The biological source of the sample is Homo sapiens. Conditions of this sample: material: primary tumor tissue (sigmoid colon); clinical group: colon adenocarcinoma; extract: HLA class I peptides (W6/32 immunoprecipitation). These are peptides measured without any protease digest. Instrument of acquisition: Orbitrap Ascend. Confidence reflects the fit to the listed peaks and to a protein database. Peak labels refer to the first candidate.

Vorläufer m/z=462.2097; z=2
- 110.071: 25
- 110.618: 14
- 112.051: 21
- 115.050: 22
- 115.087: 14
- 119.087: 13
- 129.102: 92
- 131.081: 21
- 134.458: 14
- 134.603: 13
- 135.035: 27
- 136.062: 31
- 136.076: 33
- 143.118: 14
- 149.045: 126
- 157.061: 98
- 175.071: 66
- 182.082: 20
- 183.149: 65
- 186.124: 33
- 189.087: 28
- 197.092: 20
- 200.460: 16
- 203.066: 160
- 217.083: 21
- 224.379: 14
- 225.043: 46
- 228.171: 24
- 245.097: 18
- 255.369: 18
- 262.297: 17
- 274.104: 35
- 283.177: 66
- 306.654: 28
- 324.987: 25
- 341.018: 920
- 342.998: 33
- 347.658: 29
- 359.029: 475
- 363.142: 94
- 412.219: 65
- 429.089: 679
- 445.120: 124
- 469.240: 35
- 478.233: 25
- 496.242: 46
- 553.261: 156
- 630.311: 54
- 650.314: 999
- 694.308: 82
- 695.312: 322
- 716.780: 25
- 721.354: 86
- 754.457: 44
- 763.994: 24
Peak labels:
ion	m/z
imm(Y)	136.076
a2+	175.071
y1+	182.082
b2+	203.066
b3+	274.104
int. PGK	283.177
int. PGKE	412.219
int. PGKEG	469.240
y4-H2O+	478.233
y4+	496.242
y5+	553.261
y6+	650.314
y7+	721.354
ID: SDAPGKEGY
Match confidence: 0.99
PTMs: none
Chemical formula: C39H58N10O16
Calculated mass: 922.4032 Da
Intensity explained: 32%
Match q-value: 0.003
Protein: PHD finger protein 13 (PHF13, Q86YI8)
Measured neutral mass: 922.405 Da
Order not shown by the fragments: S1-D2, K6-G8